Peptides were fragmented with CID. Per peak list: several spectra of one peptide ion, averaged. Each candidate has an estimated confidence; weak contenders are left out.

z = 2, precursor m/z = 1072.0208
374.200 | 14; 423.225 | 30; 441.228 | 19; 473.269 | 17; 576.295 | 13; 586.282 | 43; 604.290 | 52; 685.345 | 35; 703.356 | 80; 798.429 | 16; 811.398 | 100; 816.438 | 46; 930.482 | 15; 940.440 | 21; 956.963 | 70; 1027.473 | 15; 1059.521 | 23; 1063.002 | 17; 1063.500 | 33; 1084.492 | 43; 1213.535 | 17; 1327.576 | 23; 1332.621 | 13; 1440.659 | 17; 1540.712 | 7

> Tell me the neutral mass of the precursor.
The value is 2142.027 Da, the product of (m/z − 1.00728) and 2.

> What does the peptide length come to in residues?
Its length is 18 residues.

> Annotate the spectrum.
mz,ion
423.225,y3 +FTR
811.398,y6 +PQY
940.440,y7 +E
1027.473,y8 +S
1084.492,y9 +G
1213.535,y10 +E
1327.576,y11 +N
1440.659,y12 +I
956.963,y16++
441.228,b4
604.290,b5 +Y
703.356,b6 +V
816.438,b7 +I
930.482,b8 +N
1059.521,b9 +E
1332.621,b12 +GSE
685.345,b6-H2O
798.429,b7-H2O
1540.712,b14-NH3
576.295,a5
1063.002,precursor-H2O++
1063.500,precursor-NH3++
374.200,internal PLY
473.269,internal PLYV

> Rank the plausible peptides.
1. ETPLYVINEGSEPQYFTR (confidence 99%)